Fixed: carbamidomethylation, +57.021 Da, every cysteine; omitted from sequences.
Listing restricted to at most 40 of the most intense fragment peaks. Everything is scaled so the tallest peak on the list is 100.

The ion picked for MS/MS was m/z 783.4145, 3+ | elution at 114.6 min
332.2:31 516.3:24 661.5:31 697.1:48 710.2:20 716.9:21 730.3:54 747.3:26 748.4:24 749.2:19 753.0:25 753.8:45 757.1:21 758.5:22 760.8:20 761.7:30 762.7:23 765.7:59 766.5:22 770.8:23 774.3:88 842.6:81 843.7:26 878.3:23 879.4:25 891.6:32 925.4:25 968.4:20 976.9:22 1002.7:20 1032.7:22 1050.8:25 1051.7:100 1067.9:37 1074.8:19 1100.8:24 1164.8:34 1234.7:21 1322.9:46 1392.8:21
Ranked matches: unknown
Neutral mass: 2347.222 Da

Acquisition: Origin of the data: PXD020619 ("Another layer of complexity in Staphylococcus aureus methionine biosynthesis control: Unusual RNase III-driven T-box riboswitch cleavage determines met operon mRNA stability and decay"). The sample material stems from Staphylococcus aureus subsp. aureus str. Newman. Sample details: strain: Newman; material: cells; medium: chemically defined medium without methionine; treatment: methionine addition after methionine deprivation; dose: 10 mM methionine; time: 60 min after methionine addition; method: Orbitrap Elite, label-free. The enzyme used for digestion was trypsin. Fragmented by CID. MS2 resolution: low (0.5 m/z tolerance).